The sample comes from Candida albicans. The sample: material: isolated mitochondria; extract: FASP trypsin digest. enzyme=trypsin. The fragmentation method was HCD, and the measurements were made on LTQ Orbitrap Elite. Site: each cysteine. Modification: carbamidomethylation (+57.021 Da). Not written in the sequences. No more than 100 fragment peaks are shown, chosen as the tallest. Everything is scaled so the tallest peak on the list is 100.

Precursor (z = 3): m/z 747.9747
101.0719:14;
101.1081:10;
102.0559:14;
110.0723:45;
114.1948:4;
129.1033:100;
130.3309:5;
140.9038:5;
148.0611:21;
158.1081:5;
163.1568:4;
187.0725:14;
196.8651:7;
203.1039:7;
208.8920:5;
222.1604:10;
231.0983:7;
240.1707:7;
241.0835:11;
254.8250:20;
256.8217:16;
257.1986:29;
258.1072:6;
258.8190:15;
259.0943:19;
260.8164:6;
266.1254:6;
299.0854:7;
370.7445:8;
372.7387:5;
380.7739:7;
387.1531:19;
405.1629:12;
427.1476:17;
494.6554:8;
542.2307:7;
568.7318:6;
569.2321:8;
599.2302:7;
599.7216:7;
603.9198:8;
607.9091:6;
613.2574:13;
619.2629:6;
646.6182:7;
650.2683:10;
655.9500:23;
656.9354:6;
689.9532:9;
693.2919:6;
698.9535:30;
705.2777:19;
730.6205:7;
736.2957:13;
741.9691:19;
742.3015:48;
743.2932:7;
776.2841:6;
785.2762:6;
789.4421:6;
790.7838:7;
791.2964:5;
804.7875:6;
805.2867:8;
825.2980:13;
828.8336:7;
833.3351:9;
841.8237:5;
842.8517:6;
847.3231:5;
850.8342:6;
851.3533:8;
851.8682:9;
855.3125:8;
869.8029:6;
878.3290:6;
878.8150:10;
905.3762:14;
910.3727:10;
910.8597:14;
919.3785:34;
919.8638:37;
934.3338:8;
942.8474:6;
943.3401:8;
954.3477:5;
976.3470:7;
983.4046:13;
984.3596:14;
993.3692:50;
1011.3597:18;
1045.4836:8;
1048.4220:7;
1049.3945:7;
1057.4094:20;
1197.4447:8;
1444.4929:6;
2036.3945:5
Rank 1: KKTEGEGEGEGEGESSSHQEE with a sodium ion in place of a proton (+21.982 Da) (unlocalised)
Assignment confidence: 0.90
Competing matches: -
Species: Candida albicans
Fragment assignments:
- 148.0611: y1
- 405.1629: y3
- 542.2307: y4
- 954.3477: y8
- 1011.3597: y9
- 1197.4447: y11
- 785.2762: y15 2+
- 878.3290: y17 2+
- 942.8474: y18 2+
- 993.3692: y19 2+
- 1057.4094: y20 2+
- 705.2777: y20 3+
- 257.1986: b2
- 129.1033: b2 2+
- 1045.4836: b10
- 850.8342: b17 2+
- 919.3785: b18 2+
- 983.4046: b19 2+
- 259.0943: y2-H2O
- 387.1531: y3-H2O
- 776.2841: y15-H2O 2+
- 869.8029: y17-NH3 2+
- 934.3338: y18-NH3 2+
- 984.3596: y19-H2O 2+
- 240.1707: b2-NH3
- 910.3727: b18-H2O 2+
- 910.8597: b18-NH3 2+
- 101.1081: a1
- 741.9691: prec-H2O 3+
- 742.3015: prec-NH3 3+
- 187.0725: internal EG
- 203.1039: internal TE-CO
- 231.0983: internal TE
- 258.1072: internal QE
- 266.1254: internal HQ
- 101.0719: Q immonium
- 102.0559: E immonium
- 110.0723: H immonium